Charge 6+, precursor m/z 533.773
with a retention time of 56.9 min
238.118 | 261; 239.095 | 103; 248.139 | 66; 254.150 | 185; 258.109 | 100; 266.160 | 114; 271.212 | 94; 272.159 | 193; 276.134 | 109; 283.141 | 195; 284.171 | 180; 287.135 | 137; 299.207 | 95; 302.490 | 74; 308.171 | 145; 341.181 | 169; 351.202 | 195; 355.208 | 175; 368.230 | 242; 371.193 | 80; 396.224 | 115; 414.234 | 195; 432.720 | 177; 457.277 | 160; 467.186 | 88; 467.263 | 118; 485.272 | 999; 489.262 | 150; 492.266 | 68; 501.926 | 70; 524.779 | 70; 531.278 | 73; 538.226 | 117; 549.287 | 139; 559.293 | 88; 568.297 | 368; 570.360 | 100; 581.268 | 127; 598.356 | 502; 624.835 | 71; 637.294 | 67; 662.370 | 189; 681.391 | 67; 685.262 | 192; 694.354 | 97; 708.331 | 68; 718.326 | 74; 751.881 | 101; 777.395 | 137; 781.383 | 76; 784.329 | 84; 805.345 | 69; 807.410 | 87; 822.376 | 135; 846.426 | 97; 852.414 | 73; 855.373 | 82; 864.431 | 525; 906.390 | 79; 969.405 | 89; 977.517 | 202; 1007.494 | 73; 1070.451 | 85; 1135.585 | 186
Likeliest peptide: KVADALTNAVAHVDDM[Oxidation]PNALSALSDLH[Carbamidomethyl]AHK (confidence 0.25); else KVADALTNAVAHVDDMP[Oxidation]NALSALSDLH[Carbamidomethyl]AHK (confidence 0.10); else something else (confidence 0.65)
The peaks do not settle the modification site.
Precursor neutral mass: 3196.594 Da
Peak assignments, assuming the first:
284.171  y2+
355.208  y3+
549.287  y4+
662.370  y5+
777.395  y6+
864.431  y7+
432.720  y7++
977.517  y8+
489.262  y8++
524.779  y9++
1135.585  y10+
568.297  y10++
624.835  y11++
299.207  b3+
414.234  b4+
485.272  b5+
598.356  b6+
266.160  y2-H2O+
531.278  y4-H2O+
846.426  y7-H2O+
559.293  y10-H2O++
396.224  b4-H2O+
467.263  b5-H2O+
681.391  b7-H2O+
751.881  b15-H2O++
271.212  a3+
457.277  a5+
570.360  a6+
254.150  internal ALS-H2O
258.109  internal ADA
272.159  internal ALS
283.141  internal PNA
287.135  internal TNA
308.171  internal LH[Carbamidomethyl]
371.193  internal ADAL
467.186  internal HVDD

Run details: Species: Homo sapiens. Recorded for this sample: material: Achilles tendon biopsy; clinical group: acute Achilles tendon rupture; method: C18 nanoLC, Q Exactive HF, data-dependent HCD. Enzyme: trypsin. Fragmentation method: HCD.